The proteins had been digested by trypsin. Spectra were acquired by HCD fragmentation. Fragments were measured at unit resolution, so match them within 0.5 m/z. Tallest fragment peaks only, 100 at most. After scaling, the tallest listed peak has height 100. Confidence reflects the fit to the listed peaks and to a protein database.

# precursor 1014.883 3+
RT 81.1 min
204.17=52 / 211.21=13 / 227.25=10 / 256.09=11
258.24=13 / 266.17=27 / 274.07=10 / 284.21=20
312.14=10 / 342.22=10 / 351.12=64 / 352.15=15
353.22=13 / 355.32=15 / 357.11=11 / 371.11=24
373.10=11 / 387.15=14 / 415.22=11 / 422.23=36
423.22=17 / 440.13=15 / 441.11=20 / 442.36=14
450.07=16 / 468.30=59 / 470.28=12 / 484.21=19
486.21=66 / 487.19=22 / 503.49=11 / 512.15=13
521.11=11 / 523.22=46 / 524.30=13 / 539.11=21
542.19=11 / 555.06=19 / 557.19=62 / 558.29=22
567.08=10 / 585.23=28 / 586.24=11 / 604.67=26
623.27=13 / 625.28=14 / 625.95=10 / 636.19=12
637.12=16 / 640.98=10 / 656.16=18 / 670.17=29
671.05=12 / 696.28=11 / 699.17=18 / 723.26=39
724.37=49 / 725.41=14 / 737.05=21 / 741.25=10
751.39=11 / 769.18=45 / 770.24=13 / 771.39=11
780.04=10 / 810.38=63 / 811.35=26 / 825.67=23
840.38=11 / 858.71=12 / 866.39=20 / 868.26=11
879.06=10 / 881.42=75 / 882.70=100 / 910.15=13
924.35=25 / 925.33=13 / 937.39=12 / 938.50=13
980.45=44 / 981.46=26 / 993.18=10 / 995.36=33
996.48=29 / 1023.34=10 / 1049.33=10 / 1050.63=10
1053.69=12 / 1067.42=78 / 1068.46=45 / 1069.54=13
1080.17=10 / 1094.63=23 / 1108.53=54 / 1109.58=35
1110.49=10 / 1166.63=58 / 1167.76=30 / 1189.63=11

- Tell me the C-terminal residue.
  It is lysine (K).

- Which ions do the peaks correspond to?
  204.17 (y2), 351.12 (y3), 422.23 (y4), 523.22 (y5), 723.26 (y7), 810.38 (y8), 881.42 (y9), 980.45 (y10), 1067.42 (y11), 1166.63 (y12), 284.21 (b3), 484.21 (b5), 696.28 (b7), 924.35 (b9), 995.36 (b10), 1108.53 (b11), 882.70 (b18(2+)), 266.17 (b3-18), 1189.63 (b12-18), 352.15 (y3+i), 524.30 (y5+i), 811.35 (y8+i), 925.33 (b9+i), 981.46 (y10+i), 1068.46 (y11+i), 1167.76 (y12+i)

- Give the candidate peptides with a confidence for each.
  LIGAEPDEVAIVPSVSDALVSVASSLTAFGK, probability 99%